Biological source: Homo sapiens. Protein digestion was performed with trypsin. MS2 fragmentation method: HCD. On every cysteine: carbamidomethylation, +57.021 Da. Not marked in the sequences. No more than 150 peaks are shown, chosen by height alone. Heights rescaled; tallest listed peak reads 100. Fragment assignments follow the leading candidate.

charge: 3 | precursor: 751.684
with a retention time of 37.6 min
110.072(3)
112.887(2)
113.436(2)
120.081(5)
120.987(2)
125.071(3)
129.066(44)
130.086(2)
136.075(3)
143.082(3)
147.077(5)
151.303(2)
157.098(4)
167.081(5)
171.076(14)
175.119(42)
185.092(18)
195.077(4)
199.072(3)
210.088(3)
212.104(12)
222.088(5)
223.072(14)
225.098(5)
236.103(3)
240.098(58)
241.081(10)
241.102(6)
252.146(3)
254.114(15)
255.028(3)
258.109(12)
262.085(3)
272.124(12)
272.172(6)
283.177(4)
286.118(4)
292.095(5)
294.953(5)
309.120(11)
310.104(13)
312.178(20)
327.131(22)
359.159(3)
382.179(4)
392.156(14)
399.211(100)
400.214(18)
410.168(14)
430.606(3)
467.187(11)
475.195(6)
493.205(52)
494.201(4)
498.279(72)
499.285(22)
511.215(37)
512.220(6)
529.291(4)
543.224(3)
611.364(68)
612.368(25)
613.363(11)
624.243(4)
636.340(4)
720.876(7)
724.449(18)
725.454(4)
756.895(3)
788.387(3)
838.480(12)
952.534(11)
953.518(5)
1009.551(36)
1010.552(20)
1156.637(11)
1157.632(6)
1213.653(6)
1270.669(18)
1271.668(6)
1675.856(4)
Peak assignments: 175.119 [y1 +R] | 312.178 [y2 +H] | 399.211 [y3 +S] | 498.279 [y4 +V] | 611.364 [y5 +I] | 724.449 [y6 +I] | 952.534 [y8 +NN] | 1009.551 [y9 +G] | 1213.653 [y11 +GF] | 1270.669 [y12 +G] | 788.387 [y15++ +ASM(+15.99)] | 258.109 [b2 +EQ] | 240.098 [b2-H2O] | 241.081 [b2-NH3] | 327.131 [b3-H2O] | 225.098 [int(SH)] | 262.085 [int(M(+15.99)GG)] | 286.118 [int(GNN)] | 292.095 [int(SM(+15.99)G)] | 110.072 [imm. H] | 120.081 [imm. F] | 241.102 [b2-H2O M+1] | 400.214 [y3 M+1] | 499.285 [y4 M+1] | 612.368 [y5 M+1] | 725.454 [y6 M+1] | 1010.552 [y9 M+1] | 1271.668 [y12 M+1]
Sequence: EQSTTMASM(+15.99)GGFGNNIIVSHR, probability 0.85; else EQSTTM(+15.99)ASMGGFGNNIIVSHR, probability 0.15
Modifications: oxidation on M9
Intensity explained: 58%
Bonds covered: 12 of 20
Organism: Homo sapiens
Neutral mass: 2252.030 Da
Residues whose order the peaks leave open: E1-Q2, S3-M6, A7-M9, G11-F12